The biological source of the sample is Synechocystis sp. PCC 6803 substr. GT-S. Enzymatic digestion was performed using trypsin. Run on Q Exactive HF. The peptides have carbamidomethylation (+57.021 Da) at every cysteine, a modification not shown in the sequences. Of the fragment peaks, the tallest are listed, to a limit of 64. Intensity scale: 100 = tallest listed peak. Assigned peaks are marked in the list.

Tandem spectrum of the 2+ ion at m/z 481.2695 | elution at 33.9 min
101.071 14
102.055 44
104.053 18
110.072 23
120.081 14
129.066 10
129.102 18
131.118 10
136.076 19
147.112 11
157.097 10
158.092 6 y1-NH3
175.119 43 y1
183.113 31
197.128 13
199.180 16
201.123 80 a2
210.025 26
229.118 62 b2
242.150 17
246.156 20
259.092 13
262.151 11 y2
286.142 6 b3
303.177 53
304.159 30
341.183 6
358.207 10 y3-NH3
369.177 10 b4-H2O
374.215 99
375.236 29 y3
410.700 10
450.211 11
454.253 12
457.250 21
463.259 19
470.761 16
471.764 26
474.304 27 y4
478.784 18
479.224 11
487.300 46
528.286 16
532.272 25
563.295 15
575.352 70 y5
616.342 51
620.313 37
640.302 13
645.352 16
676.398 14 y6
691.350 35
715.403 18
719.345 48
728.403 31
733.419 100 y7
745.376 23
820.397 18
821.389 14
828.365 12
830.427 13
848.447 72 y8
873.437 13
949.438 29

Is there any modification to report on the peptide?
Modifications to report: none.

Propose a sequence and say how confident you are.
1. LDGTTVLSR (firm)

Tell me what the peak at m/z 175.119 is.
m/z 175.119 is assigned as y1, that is, the last residue (R), charge 1+.

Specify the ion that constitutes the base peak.
The signal at m/z 733.419 corresponds to y7, namely the last 7 residues (GTTVLSR), charge 1+.